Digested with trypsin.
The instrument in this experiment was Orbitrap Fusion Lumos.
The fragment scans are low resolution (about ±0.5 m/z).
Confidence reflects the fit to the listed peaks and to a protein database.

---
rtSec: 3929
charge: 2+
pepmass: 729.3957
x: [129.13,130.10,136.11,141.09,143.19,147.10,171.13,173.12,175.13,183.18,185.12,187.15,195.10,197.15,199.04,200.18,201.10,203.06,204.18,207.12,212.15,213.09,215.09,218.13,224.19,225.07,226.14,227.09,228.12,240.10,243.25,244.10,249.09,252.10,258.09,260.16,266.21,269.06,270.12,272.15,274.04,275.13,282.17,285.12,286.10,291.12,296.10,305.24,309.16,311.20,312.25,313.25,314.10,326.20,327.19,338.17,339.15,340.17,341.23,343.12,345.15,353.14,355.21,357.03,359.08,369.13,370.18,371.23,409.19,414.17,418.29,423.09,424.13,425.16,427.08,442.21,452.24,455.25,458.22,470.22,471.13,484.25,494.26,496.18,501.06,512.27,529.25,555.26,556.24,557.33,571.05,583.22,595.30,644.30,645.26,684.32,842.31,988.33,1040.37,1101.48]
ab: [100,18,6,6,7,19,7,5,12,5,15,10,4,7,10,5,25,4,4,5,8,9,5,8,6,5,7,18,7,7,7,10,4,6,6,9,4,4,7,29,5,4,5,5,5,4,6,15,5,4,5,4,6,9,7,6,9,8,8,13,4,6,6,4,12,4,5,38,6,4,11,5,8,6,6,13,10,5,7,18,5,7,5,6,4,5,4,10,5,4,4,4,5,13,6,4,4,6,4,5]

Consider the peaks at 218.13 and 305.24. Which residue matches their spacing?
The distance between the peaks is 87.11, which fits the residue mass of serine (S), 87.03.

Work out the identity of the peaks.
147.10 is y1, 218.13 is y2, 305.24 is y3, 418.29 is y4, 644.30 is y6, 1101.48 is y10, 470.22 is b4, 129.13 is y1-H2O, 529.25 is y5-H2O, 339.15 is b3-H2O, 452.24 is b4-H2O, 442.21 is a4, 201.10 is a2 or y2-NH3, 471.13 is b4 M+1, 645.26 is y6 M+1

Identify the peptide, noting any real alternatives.
DLKIEQSPELSAK 0.95

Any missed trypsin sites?
n = 1; after K3.

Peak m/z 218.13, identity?
What appears at m/z 218.13 is y2, namely the last 2 residues (AK), charge 1+.

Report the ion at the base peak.
m/z 129.13: y1-H2O, the last residue (K), charge 1+ after loss of water.

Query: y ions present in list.
y1, y2, y3, y4, y6 and y10.